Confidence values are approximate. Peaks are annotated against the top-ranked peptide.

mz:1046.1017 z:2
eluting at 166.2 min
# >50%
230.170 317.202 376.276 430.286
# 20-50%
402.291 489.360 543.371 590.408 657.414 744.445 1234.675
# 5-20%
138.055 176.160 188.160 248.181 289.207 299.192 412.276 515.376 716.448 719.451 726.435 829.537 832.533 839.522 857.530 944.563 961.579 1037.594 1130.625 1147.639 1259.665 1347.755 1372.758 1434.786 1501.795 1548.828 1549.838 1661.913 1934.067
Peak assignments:
376.276,y1 +K(+229.16)
489.360,y2 +L
590.408,y3 +T
719.451,y4 +E
832.533,y5 +L
961.579,y6 +E
1147.639,y8 +GE
1234.675,y9 +S
1347.755,y10 +L
1434.786,y11 +S
1548.828,y12 +N
1661.913,y13 +L
317.202,b1 +(+229.16)-S
430.286,b2 +I
543.371,b3 +L
657.414,b4 +N
744.445,b5 +S
857.530,b6 +L
944.563,b7 +S
1130.625,b9 +GE
1259.665,b10 +E
1372.758,b11 +L
1501.795,b12 +E
412.276,b2-H2O
726.435,b5-H2O
839.522,b6-H2O
289.207,a1
402.291,a2
515.376,a3
716.448,a5
829.537,a6
1037.594,p-NH3 2+
230.170,intact tag
1549.838,y12 M+1
First choice: (+229.16)-SILNSLSGEELETLK(+229.16) 99%
Modified residues: a TMT 6/10/11-plex tag on the N-terminus and a TMT 6/10/11-plex tag on K15 | Formula: C86[13C]8H161N19[15N]2O31 | Theoretical neutral mass: 2090.1876 Da | Mass error: +0.6 ppm | Share of listed intensity explained: 93% | Cleavages seen: 13 of 14 | Protein: Protein FAM114A2 (FAM114A2, Q9NRY5) | Protein's organism: Homo sapiens | Order not fixed by the main ion series: G8-E9

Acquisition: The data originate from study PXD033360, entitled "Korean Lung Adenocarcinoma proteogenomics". Material from Homo sapiens was analysed. Recorded for this sample: material: lung tissue; clinical group: never-smoker lung adenocarcinoma without EGFR or ALK alteration; extract: tryptic peptides, high-pH reversed-phase fraction, global proteome; fraction: 2. The peptides result from digestion with trypsin. Instrument: Q Exactive, HCD.